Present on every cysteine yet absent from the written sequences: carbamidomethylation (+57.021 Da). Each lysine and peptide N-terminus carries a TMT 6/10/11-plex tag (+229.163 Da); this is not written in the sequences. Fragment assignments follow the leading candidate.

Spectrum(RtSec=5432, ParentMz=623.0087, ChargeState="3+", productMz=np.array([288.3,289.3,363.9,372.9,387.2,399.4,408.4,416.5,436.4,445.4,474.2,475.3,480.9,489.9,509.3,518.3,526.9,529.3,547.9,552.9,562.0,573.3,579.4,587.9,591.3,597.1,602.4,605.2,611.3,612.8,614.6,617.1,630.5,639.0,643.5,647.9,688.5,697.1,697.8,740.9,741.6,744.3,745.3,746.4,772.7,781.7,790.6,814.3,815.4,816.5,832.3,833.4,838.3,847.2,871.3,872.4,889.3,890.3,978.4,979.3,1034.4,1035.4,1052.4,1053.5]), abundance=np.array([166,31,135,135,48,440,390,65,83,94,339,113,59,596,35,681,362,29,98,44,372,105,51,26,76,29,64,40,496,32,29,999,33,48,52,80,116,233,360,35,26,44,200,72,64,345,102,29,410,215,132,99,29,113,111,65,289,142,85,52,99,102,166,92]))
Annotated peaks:
* 617.1 = parent-H2O+++
* 518.3 = b8++
* 815.4 = b6
* 562.0 = b9++ or y11++
* 526.9 = y10++
* 697.8 = b12++
* 474.2 = y4
* 889.3 = y9
* 816.5 = b6 M+1
* 745.3 = y7
* 1052.4 = y10
* 890.3 = y9 M+1
* 832.3 = y8
* 475.3 = y4 M+1
* 847.2 = b15++
* 871.3 = y9-H2O
* 573.3 = y5
* 790.6 = b14++
* 1035.4 = b8
* 445.4 = y9++
* 1053.5 = y10 M+1
* 978.4 = b7
* 647.9 = b11++
* 746.4 = y7 M+1
* 979.3 = b7 M+1
* 387.2 = y3
* 744.3 = b5
* 740.9 = b13++
* 509.3 = b8-H2O++
* 612.8 = y12++
* 529.3 = b3
* 814.3 = y8-H2O
Matches:
* VTVNTAYGSN(+0.98)GVSVLR	good
Chemical formula: C78[13C]4H136N21[15N]O27
Matched intensity: 59%
Backbone bonds with an ion: 12 of 15
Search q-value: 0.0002
From protein: Neuroplastin (Nptn, P97300)
Position in protein: 87-102
Species: Mus musculus
Neutral mass: 1866.004 Da
Order not shown by the fragments: V1-V3, N10-G11

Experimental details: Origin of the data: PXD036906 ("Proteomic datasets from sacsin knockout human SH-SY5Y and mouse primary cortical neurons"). Biological source: Mus musculus. Enzyme used for proteolysis: trypsin. Ions fragmented via CID. Fragment tolerance: 0.5 m/z.